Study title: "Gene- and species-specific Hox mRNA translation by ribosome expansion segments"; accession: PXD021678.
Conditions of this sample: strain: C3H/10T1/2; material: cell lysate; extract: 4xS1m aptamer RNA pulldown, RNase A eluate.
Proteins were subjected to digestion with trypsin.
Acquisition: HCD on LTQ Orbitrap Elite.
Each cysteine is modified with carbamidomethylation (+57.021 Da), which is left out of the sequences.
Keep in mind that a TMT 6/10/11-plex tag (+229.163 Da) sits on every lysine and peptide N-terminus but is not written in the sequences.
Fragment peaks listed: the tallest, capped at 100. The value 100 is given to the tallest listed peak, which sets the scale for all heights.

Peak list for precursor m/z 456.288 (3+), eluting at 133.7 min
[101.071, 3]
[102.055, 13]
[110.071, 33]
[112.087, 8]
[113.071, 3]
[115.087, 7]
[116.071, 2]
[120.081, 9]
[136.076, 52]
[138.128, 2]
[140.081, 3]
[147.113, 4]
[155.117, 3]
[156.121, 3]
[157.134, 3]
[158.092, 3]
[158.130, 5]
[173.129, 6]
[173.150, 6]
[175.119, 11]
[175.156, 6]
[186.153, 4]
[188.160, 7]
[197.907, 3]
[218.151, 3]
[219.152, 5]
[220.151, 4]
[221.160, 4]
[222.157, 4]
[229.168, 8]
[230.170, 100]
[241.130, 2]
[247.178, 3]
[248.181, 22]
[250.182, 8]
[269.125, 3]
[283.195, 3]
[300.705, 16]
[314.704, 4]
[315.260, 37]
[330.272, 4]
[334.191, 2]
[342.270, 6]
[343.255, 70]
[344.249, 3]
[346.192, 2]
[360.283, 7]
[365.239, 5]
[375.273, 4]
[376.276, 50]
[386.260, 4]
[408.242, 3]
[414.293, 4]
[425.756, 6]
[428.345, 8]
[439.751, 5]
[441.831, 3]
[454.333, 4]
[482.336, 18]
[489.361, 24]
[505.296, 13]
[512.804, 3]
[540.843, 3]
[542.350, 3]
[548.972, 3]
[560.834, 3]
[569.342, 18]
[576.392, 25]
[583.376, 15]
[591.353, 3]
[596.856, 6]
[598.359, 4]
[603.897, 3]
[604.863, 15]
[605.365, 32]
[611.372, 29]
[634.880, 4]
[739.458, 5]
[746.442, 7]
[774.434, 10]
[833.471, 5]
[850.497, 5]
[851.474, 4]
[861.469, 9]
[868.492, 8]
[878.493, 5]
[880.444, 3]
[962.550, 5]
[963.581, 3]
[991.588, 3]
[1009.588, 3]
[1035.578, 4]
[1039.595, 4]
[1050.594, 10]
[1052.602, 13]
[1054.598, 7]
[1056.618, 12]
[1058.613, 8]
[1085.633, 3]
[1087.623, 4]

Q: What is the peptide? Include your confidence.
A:
1) LREYSLK (confidence 0.99)

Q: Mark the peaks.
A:
230.170: whole tag
343.255: b1
136.076: Y immonium
376.276: y1
315.260: a1
611.372: b3-NH3
576.392: y3
489.361: y2
102.055: E immonium
774.434: b4-NH3
861.469: b5-NH3
250.182: b2^2+
112.087: R-NH3 immonium
868.492: y5
739.458: y4
439.751: b5^2+
878.493: b5
850.497: y5-H2O
314.704: b3^2+
851.474: y5-NH3
963.581: a6
991.588: b6
512.804: y6^2+

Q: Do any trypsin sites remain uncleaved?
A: The missed-cleavage count is 1, with no cut after R2.